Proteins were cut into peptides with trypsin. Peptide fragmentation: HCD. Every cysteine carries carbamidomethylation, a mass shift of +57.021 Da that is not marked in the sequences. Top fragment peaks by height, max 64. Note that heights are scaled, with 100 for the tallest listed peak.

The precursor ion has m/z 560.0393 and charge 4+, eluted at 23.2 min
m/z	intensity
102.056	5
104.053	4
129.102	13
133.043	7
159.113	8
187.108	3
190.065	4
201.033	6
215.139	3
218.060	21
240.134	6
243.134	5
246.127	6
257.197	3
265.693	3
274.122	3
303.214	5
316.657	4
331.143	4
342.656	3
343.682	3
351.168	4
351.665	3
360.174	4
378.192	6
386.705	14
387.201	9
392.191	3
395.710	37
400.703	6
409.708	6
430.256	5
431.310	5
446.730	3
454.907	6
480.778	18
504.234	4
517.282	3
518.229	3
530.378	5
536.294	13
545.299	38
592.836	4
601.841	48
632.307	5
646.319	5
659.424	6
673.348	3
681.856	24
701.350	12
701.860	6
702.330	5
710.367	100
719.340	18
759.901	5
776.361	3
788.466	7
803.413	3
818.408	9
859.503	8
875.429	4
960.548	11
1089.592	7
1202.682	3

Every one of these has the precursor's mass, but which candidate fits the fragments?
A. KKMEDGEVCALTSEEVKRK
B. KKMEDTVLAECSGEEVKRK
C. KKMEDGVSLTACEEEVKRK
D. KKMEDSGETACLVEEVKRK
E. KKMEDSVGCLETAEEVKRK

Pick E, KKMEDSVGCLETAEEVKRK. Matches (b and y ions) = 12 for A, 12 for B, 15 for C, 16 for D and 30 for E.

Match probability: 0.99
Fragment assignments:
* 102.06 = immonium E
* 104.05 = immonium M
* 129.10 = b2++
* 133.04 = immonium C(cam)
* 159.11 = int. SV-CO
* 187.11 = int. SV
* 190.07 = int. GC-CO
* 215.14 = int. LE-CO
* 218.06 = int. GC
* 243.13 = int. LE
* 246.13 = int. CL-CO
* 257.20 = b2
* 265.69 = y4++
* 274.12 = int. CL
* 303.21 = y2
* 316.66 = b5++
* 331.14 = int. GCL
* 351.17 = b6-H2O++
* 360.17 = b6++
* 400.70 = b7-H2O++
* 409.71 = b7++
* 430.26 = y7++
* 431.31 = y3
* 454.91 = y11+++
* 480.78 = y8++
* 517.28 = b4
* 518.23 = b9++
* 530.38 = y4
* 536.29 = y9-H2O++
* 545.30 = y9++
* 592.84 = y10-H2O++
* 601.84 = y10++
* 632.31 = b5
* 659.42 = y5
* 673.35 = y11-NH3++
* 681.86 = y11++
* 701.86 = y12-NH3++
* 710.37 = y12++
* 719.34 = b6
* 759.90 = y13++
* 788.47 = y6
* 803.41 = y14++
* 818.41 = b7
* 859.50 = y7
* 875.43 = b8
* 960.55 = y8
* 1089.59 = y9
* 1202.68 = y10